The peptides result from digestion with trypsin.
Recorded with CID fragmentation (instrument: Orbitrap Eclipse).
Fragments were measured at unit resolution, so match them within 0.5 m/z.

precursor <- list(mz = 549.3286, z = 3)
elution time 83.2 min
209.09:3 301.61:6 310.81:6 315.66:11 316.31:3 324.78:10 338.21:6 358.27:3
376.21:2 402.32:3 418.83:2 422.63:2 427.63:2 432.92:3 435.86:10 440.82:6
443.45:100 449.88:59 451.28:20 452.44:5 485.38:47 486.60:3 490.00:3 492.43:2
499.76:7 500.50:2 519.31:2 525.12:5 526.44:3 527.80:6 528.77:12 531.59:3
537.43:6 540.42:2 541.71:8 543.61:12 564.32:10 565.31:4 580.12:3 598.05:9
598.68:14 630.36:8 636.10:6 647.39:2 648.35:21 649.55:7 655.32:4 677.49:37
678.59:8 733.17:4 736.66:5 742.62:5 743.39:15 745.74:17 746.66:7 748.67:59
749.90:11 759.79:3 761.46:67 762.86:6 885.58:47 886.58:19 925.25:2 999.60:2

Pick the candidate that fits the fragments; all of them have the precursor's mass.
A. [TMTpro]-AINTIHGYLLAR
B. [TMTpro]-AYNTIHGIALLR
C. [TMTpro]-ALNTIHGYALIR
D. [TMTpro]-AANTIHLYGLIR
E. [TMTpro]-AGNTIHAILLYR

The answer is [TMTpro]-AGNTIHAILLYR, option E.

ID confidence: 99%
Peaks accounted for: 338.21 = y2, 451.28 = y3, 564.32 = y4, 677.49 = y5, 748.67 = y6, 885.58 = y7, 443.45 = y7^2, 499.76 = y8^2, 636.10 = y11^2, 376.21 = b1, 648.35 = b4, 324.78 = b4^2, 761.46 = b5, 449.88 = b6^2, 485.38 = b7^2, 630.36 = b4-H2O, 743.39 = b5-H2O, 519.31 = a3, 598.68 = b9^2 or y10-H2O^2, 543.61 = precursor-H2O^3, 452.44 = y3 13C, 565.31 = y4 13C, 649.55 = b4 13C, 678.59 = y5 13C, 886.58 = y7 13C